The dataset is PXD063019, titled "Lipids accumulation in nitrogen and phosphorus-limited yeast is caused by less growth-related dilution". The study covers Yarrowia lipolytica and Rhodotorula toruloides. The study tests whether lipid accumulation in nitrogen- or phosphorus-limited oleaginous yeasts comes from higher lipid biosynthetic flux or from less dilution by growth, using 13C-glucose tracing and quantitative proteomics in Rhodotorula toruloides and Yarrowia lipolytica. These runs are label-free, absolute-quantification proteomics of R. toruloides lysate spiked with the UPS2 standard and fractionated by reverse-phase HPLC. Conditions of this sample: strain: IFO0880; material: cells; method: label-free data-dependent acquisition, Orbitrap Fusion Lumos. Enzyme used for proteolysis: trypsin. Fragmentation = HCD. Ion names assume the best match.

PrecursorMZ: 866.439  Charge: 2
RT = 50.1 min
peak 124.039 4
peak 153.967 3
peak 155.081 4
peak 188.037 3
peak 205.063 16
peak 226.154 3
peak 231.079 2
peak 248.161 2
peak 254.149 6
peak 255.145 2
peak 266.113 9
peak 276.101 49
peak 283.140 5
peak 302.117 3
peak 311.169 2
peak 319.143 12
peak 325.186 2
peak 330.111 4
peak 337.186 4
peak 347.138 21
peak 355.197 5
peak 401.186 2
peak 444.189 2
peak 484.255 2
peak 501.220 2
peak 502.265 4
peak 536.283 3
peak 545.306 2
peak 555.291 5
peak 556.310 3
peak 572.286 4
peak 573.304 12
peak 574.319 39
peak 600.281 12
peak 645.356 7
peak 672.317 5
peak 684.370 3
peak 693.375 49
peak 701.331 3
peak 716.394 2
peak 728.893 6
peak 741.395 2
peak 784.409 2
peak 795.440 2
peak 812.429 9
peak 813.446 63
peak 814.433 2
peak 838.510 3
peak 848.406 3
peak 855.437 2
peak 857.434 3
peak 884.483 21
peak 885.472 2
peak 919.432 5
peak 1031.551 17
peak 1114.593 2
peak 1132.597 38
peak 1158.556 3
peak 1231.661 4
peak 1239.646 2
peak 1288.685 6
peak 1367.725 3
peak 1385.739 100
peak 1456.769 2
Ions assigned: 155.081 = internal PG; 205.063 = b2; 248.161 = y2; 254.149 = internal PGV; 276.101 = b3; 283.140 = b4-CH4SO; 311.169 = internal APAA; 319.143 = a4; 325.186 = internal APGV; 337.186 = internal PAAP; 347.138 = b4; 355.197 = internal PGVT; 444.189 = b5; 502.265 = internal PGVTF; 536.283 = b7-CH4SO; 556.310 = y6-H2O; 572.286 = a7; 573.304 = internal PGVTFA; 574.319 = y6; 600.281 = b7; 645.356 = y7; 684.370 = y15-H2O++; 693.375 = y15++; 701.331 = b8; 716.394 = y8; 728.893 = y16++; 795.440 = y9-H2O; 813.446 = y9; 855.437 = b10-CH4SO; 857.434 = parent-H2O++; 884.483 = y10; 919.432 = b10; 1031.551 = y11; 1114.593 = y12-H2O; 1132.597 = y12; 1158.556 = b13; 1231.661 = y13; 1288.685 = y14; 1367.725 = y15-H2O; 1385.739 = y15; 1456.769 = y16
ID: GM(+15.99)AAPGVTFAPAAPGTATK
Estimated probability: 99%
Competing matches: none
Elemental formula: C76H122N20O24S | Cleavages seen: 13 of 18 | Observed mass: 1730.863 Da